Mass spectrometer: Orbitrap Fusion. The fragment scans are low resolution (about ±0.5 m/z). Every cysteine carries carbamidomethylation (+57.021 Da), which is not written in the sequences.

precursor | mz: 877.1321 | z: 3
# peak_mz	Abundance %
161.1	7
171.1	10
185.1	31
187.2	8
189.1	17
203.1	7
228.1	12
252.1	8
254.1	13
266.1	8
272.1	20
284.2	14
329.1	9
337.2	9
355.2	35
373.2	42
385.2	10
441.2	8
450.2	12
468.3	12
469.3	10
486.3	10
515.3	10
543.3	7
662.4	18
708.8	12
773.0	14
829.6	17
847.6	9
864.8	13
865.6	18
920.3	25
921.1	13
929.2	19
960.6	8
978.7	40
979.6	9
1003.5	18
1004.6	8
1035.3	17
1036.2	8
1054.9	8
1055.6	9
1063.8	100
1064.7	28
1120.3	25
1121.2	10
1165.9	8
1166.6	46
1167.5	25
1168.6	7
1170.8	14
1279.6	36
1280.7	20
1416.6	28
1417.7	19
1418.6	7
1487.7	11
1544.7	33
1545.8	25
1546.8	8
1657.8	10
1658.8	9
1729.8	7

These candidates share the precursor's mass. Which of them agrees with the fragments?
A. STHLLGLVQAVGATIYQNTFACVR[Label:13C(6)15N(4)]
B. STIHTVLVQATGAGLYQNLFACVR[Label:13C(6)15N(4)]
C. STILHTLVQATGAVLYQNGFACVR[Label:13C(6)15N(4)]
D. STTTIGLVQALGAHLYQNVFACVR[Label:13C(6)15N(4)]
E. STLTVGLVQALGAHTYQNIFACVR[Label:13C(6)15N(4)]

Answer: D
In terms of matched b and y ions, the counts are 6 for A, 7 for B, 8 for C, 22 for D and 11 for E.

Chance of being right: 0.99
Assigned peaks: a2+ at 161.1; b2-H2O+ at 171.1; y1+ at 185.1; b2+ at 189.1; y2-H2O+ at 266.1; b3-H2O+ at 272.1; y2+ at 284.2; b4-H2O+ at 373.2; b5-H2O+ at 486.3; y4+ at 515.3; y5+ at 662.4; y13++ at 773.0; y14++ at 829.6; y15++ at 864.8; y16++ at 929.2; y17++ at 978.7; y8+ at 1003.5; y8+ 13C at 1004.6; y18++ at 1035.3; y19++ at 1063.8; y20++ at 1120.3; y9+ at 1166.6; y9+ 13C at 1167.5; y21++ at 1170.8; y10+ at 1279.6; y10+ 13C at 1280.7; y11+ at 1416.6; y11+ 13C at 1417.7; y12+ at 1487.7; y13+ at 1544.7; y13+ 13C at 1545.8; y14+ at 1657.8; y14+ 13C at 1658.8